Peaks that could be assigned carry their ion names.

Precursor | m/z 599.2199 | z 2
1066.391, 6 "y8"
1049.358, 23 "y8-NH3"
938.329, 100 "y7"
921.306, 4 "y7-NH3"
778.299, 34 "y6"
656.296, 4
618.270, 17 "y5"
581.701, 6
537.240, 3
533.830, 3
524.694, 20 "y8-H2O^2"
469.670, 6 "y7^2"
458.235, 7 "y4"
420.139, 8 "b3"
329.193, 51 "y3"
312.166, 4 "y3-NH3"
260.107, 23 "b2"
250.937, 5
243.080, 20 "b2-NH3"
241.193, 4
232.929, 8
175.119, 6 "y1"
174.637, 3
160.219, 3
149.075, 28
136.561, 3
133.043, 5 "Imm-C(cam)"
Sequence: MQC[Carbamidomethyl]C[Carbamidomethyl]C[Carbamidomethyl]EPGR (very high, 99%)
PTMs: carbamidomethylation on C3, carbamidomethylation on C4 and carbamidomethylation on C5
Molecular formula: C43H72N16O16S4
Share of listed intensity explained: 83%
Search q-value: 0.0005
Protein match: Fibrillin-2 (FBN2, P35556)
Protein positions: 386-394
Species: Homo sapiens

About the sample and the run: The sample analysed here came from Homo sapiens. Sample conditions: strain: HEK293T; material: recombinant protein purified from conditioned medium; genotype: wild type; protein: FBN2 N-terminal fragment. Cleaved with trypsin. Instrument: Q Exactive (fragmentation by HCD).